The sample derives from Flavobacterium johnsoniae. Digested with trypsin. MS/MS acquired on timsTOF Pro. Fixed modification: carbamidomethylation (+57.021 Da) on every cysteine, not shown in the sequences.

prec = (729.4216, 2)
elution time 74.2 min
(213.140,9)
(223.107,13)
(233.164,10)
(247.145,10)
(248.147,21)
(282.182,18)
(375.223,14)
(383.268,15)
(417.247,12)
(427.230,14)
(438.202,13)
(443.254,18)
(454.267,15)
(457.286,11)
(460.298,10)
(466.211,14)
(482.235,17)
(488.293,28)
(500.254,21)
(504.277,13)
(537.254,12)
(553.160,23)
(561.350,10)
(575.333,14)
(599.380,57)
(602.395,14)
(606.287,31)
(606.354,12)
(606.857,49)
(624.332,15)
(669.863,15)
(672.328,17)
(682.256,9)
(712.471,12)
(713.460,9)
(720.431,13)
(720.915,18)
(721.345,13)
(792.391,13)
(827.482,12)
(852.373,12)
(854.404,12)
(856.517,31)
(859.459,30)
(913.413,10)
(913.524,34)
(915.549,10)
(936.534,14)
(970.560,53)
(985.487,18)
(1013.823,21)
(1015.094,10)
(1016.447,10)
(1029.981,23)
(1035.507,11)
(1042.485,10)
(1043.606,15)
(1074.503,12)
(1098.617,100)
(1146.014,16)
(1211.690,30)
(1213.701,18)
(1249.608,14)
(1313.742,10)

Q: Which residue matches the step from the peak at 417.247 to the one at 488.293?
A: A gap of 71.046 fits alanine (A), residue mass 71.037.

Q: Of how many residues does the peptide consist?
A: A total of 15 residues.

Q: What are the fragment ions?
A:
m/z 247.145: b2
m/z 417.247: b4
m/z 488.293: b5
m/z 599.380: y5
m/z 606.354: y13++
m/z 712.471: y6
m/z 720.431: parent-H2O++
m/z 720.915: parent-NH3++
m/z 856.517: y8
m/z 859.459: b10
m/z 913.524: y9
m/z 970.560: y10
m/z 1098.617: y12
m/z 1211.690: y13

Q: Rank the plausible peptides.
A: VFIGAGGGSLPLLEK, 99%

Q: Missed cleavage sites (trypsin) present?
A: No missed cleavages.

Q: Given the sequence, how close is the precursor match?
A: The computed m/z is 729.4218; the error is therefore -0.2 ppm.

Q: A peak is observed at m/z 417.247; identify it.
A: The ion at m/z 417.247 is b4, corresponding to the first 4 residues (VFIG), charge 1+.

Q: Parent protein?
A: Probable malate:quinone oxidoreductase (mqo, A5FGX2), residues 242 to 256.